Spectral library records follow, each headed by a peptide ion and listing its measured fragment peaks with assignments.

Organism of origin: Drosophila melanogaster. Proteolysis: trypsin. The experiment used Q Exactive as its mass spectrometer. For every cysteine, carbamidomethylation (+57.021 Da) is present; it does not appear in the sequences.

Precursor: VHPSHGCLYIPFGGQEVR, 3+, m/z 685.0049
1164.57: 80 = b_10 | 1067.49: 31 | 1051.48: 157 = b_9 | 1023.50: 26 | 1002.53: 51 = y_9
928.44: 70 | 908.95: 27 = y_16²⁺ | 906.46: 64 | 896.46: 31 | 889.45: 999 = y_8
888.41: 99 = b_8 | 860.41: 21 = y_15²⁺ | 858.45: 32 | 815.35: 106 | 792.40: 176 = y_7
787.35: 32 | 783.37: 22 | 775.34: 23 = b_7 | 652.29: 56 = internal PSHGCL | 645.33: 200 = y_6
624.29: 22 | 616.27: 25 = internal PFGGQE | 588.31: 30 = y_5 | 526.24: 111 = b_9²⁺ | 512.25: 71
445.23: 137 = y_8²⁺ | 444.71: 125 = b_8²⁺ | 430.71: 59 | 430.09: 280 | 429.09: 144
411.21: 26 | 399.20: 24 | 388.17: 66 = b_7²⁺ | 359.03: 210 | 356.07: 149
355.07: 133 | 321.89: 23 | 300.06: 58 | 299.06: 27 | 297.93: 21
296.92: 128 | 279.10: 50 | 274.19: 56 = y_2 | 258.14: 27 | 257.16: 27 = y_2-NH3
251.10: 23 | 239.09: 68 | 237.13: 180 = b_2 | 227.17: 30 | 225.04: 23
220.11: 63 | 217.13: 75 | 217.08: 53 | 211.01: 24 | 210.02: 232
201.12: 58 | 185.16: 23 | 178.05: 91 | 176.02: 26 | 175.12: 70 = y_1
166.06: 65 | 159.11: 57 | 159.09: 53 | 147.11: 21
Confidence: 99%